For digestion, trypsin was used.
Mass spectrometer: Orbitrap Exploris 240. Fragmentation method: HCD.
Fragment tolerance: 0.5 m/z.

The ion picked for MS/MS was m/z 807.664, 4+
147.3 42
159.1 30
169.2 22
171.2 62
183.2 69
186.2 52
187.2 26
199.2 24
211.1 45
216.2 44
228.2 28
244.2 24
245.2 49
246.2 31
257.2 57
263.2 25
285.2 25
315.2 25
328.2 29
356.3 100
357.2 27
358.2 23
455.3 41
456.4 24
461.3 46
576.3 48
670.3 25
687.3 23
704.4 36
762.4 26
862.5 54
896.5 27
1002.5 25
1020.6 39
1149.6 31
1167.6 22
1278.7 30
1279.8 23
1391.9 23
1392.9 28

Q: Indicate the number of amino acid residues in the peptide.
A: 31 residues in total.

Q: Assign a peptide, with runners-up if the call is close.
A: VAGQVSQPLTTAQFHPDGLIFGTGTQDSQVK, firm, 99%

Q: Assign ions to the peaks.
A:
356.3 b4
171.2 b2
862.5 y8
576.3 y5
461.3 y4
147.3 y1
455.3 b5
1020.6 y10
704.4 y6
1149.6 y11-H2O
246.2 y2
328.2 a4
228.2 b3
896.5 y25(3+)
670.3 b7
1002.5 y10-H2O
687.3 y6-NH3
1167.6 y11

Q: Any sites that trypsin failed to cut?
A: Missed cleavages: none.